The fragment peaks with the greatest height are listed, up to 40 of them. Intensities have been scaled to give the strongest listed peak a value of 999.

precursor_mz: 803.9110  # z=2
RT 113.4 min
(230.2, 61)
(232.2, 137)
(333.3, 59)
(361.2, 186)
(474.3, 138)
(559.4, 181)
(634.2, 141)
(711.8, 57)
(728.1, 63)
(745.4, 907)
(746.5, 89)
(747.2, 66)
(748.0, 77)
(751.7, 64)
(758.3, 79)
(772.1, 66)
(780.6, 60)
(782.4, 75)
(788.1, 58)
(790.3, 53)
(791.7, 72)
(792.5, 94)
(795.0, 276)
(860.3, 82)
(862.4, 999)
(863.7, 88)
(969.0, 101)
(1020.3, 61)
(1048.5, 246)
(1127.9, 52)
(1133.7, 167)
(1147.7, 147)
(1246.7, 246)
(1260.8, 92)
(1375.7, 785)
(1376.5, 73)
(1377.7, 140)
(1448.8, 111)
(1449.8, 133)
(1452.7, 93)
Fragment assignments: y2 = 232.2 | y5 = 559.4 | y7 = 745.4 | y8 = 860.3 | y10 = 1133.7 | y11 = 1246.7 | b1 = 361.2 | b2 = 474.3 | b3 = 634.2 | b5 = 862.4 | b7 = 1048.5 | b8 = 1147.7 | b9 = 1260.8 | b10 = 1375.7 | a1 = 333.3 | p-H2O²⁺ = 795.0 | y7 M+1 = 746.5 | b10 M+1 = 1376.5
Plausible peptides:
1. [+229.1629]-MIC[+57.0215]LDGEVLDGR - 0.99
Modified residues: a TMT 6/10/11-plex tag on the N-terminus and carbamidomethylation on C3 | Elemental formula: C64[13C]4H116N17[15N]O22S2 | Bonds covered: 9 of 11 | Source protein: Phosphoenolpyruvate synthase (PAPYR_1266, A0ABQ8UWG6) | Neutral mass: 1605.807 Da

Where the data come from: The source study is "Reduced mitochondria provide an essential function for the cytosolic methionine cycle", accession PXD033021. Sample source (organism): Paratrimastix pyriformis. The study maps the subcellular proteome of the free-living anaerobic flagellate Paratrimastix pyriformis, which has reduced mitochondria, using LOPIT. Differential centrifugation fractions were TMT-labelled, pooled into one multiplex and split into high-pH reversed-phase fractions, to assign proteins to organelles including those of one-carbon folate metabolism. Experimental condition: material: cells; tmt channels: differential centrifugation subcellular fractions (LOPIT). The sample was digested using trypsin. Instrument: Orbitrap Fusion (fragmentation by CID). Fragment tolerance: 0.5 m/z.